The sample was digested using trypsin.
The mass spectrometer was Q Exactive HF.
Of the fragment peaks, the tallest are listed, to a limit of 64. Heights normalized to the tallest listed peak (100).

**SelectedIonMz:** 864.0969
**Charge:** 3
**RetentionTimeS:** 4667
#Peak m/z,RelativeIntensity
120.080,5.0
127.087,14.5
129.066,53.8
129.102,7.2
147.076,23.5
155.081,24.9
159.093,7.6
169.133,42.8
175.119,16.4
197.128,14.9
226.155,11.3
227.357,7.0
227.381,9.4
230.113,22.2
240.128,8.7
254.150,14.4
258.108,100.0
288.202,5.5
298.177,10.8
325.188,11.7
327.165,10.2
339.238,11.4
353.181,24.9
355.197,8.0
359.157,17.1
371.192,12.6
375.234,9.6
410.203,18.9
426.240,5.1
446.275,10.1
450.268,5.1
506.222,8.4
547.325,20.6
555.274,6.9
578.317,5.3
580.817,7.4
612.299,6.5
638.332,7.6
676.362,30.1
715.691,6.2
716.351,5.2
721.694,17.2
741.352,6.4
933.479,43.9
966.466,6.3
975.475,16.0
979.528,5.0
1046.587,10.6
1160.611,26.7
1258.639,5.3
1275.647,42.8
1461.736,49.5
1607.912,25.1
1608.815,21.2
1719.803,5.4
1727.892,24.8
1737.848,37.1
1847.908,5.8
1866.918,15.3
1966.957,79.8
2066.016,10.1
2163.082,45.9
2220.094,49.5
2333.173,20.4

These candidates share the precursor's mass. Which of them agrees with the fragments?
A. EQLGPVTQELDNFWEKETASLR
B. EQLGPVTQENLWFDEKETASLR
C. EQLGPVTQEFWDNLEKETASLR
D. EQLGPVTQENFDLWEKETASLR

EQLGPVTQEFWDNLEKETASLR (C). Match counts for b and y ions: 15 for A, 15 for B, 21 for C and 15 for D.

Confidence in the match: very strong, 99%
Labelled peaks: 120.08 -> immonium F | 127.09 -> int(GP-CO) | 155.08 -> int(GP) | 159.09 -> immonium W | 169.13 -> int(PV-CO) | 175.12 -> y1 | 197.13 -> int(PV) | 230.11 -> a2 | 254.15 -> int(GPV) | 258.11 -> b2 | 288.20 -> y2 | 298.18 -> int(PVT) | 353.18 -> b3-H2O | 355.20 -> int(GPVT) | 359.16 -> int(TQE) | 371.19 -> b3 | 375.23 -> y3 | 410.20 -> b4-H2O | 446.28 -> y4 | 506.22 -> int(TQEF) | 547.33 -> y5 | 555.27 -> int(PVTQE) | 580.82 -> y10²⁺ | 638.33 -> y11²⁺ | 676.36 -> y6 | 975.48 -> y16-NH3²⁺ | 1046.59 -> y9 | 1160.61 -> y10 | 1258.64 -> y11-NH3 | 1275.65 -> y11 | 1461.74 -> y12 | 1608.82 -> y13 | 1737.85 -> y14 | 1847.91 -> y15-H2O | 1966.96 -> y16 | 2066.02 -> y17 | 2163.08 -> y18 | 2220.09 -> y19 | 2333.17 -> y20